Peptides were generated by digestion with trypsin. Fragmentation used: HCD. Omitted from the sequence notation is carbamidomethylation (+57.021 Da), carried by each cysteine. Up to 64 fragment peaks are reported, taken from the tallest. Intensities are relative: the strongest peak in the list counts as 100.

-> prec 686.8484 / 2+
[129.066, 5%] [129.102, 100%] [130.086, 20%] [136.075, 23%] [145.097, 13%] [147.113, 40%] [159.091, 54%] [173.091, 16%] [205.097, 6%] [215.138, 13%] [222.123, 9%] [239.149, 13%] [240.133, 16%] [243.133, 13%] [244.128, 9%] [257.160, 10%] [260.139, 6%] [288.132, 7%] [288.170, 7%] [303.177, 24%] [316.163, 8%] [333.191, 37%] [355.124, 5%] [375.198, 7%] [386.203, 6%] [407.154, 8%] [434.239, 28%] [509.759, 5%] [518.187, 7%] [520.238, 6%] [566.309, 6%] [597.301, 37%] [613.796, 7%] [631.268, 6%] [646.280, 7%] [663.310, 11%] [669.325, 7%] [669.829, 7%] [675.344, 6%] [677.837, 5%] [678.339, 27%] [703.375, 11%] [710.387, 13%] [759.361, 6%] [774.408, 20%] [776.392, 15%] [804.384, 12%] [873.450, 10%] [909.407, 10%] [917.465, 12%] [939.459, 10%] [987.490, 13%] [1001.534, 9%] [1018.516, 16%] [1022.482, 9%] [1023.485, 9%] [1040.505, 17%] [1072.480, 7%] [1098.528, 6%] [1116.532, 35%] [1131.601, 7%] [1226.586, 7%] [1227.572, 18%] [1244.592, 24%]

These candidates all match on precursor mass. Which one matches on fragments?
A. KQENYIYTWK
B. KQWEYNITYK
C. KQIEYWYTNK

Answer A: KQENYIYTWK. b and y ions with a match: 17 for A, 6 for B and 6 for C.

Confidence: confident
Interpreted peaks: y1-H2O at 129.102, y1-NH3 at 130.086, imm(Y) at 136.075, y1 at 147.113, imm(W) at 159.091, b2-H2O at 239.149, b2-NH3 at 240.133, b2 at 257.160, internal TW-CO at 260.139, internal TW at 288.132, y2-NH3 at 316.163, y2 at 333.191, b3 at 386.203, internal ENY at 407.154, y3 at 434.239, internal ENYI at 520.238, y4 at 597.301, b9 2+ at 613.796, b5-NH3 at 646.280, b5 at 663.310, p-H2O 2+ at 677.837, p-NH3 2+ at 678.339, y5 at 710.387, b6-NH3 at 759.361, b6 at 776.392, y6 at 873.450, b7 at 939.459, y7 at 987.490, b8-H2O at 1022.482, b8-NH3 at 1023.485, b8 at 1040.505, y8-H2O at 1098.528, y8 at 1116.532, b9 at 1226.586, y9-NH3 at 1227.572, y9 at 1244.592